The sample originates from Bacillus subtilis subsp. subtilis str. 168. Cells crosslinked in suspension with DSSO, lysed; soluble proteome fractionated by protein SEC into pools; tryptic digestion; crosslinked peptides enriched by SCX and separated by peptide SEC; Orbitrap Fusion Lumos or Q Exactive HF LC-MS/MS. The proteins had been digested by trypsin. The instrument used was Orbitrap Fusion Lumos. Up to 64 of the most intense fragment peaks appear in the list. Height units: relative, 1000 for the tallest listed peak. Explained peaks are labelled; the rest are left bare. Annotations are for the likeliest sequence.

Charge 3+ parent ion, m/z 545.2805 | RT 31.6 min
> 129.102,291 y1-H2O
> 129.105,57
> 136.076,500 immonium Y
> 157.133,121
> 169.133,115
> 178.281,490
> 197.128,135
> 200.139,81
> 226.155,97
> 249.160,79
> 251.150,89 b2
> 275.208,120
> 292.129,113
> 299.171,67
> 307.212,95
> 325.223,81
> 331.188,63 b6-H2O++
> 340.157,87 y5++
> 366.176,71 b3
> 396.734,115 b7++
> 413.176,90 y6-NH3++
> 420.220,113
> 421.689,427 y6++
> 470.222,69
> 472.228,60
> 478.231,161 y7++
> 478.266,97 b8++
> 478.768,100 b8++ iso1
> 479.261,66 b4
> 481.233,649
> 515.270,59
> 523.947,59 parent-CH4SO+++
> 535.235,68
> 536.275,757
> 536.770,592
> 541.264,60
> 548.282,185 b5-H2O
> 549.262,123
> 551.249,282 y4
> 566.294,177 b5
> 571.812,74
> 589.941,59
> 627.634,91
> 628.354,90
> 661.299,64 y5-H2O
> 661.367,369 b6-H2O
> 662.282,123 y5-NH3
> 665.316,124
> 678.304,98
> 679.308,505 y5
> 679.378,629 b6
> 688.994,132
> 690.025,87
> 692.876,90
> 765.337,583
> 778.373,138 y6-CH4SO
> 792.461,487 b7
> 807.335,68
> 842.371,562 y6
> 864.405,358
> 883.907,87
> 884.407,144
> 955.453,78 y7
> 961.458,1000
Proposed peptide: LHDLSILYQQM[Oxidation]EK
Assignment confidence: very strong, 99%
Modifications: oxidation on M11 | Precursor error: +0.9 ppm | Protein: ATP-dependent helicase/deoxyribonuclease subunit B (addB, P23477) | Residues: 162-174 | Observed mass: 1632.820 Da